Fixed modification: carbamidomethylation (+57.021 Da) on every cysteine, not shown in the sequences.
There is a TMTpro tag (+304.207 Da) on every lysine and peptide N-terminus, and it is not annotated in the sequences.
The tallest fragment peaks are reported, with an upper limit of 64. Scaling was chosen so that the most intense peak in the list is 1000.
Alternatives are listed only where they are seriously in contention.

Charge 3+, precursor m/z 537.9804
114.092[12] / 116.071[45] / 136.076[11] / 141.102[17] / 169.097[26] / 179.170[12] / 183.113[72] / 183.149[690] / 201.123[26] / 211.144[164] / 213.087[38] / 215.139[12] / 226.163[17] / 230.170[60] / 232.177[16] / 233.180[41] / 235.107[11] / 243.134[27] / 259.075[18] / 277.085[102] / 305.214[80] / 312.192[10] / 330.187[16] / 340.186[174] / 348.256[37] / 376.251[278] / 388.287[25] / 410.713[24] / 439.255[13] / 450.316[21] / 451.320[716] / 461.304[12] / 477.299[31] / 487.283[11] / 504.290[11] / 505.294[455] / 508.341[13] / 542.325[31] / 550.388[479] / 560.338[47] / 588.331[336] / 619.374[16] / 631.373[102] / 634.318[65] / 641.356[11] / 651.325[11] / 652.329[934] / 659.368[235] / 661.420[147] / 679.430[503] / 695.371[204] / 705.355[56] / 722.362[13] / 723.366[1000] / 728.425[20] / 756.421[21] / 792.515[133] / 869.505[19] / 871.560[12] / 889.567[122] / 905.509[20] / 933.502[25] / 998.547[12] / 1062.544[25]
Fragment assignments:
  451.320 y(1)
  226.163 y(1)++
  550.388 y(2)
  679.430 y(3)
  792.515 y(4)
  889.567 y(5)
  376.251 b(1)
  505.294 b(2)
  652.329 b(3)
  723.366 b(4)
  933.502 b(6)
  1062.544 b(7)
  661.420 y(3)-H2O
  871.560 y(5)-H2O
  487.283 b(2)-H2O
  588.331 b(3)-CH4SO
  634.318 b(3)-H2O
  659.368 b(4)-CH4SO
  705.355 b(4)-H2O
  756.421 b(5)-CH4SO
  869.505 b(6)-CH4SO
  998.547 b(7)-CH4SO
  348.256 a(1)
  477.299 a(2)
  695.371 a(4)
  905.509 a(6)
  141.102 internal AP-CO
  169.097 internal AP
  183.149 internal PI-CO
  211.144 internal PI
  215.139 internal IE-CO
  243.134 internal IE
  259.075 internal EM[Oxidation]-H2O
  277.085 internal EM[Oxidation]
  340.186 internal PIE
  439.255 internal PIEV
  305.214 cleaved tag
What it could be: {"AEM[Oxidation]APIEVK": "confident, 99%"}
Calculated monoisotopic mass: 1610.9199 Da; Error: -0.3 ppm; Bonds covered: 8 of 8; Organism: Python bivittatus; Observed mass: 1610.919 Da

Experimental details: organism=Python bivittatus. Conditions of this sample: material: heart ventricle tissue; mixed: pooled feeding timepoints (TMT multiplex). Digest: trypsin. The mass spectrometer used for acquisition was Q Exactive HF-X. The software merged each recognised isotope cluster into one peak at charge 1.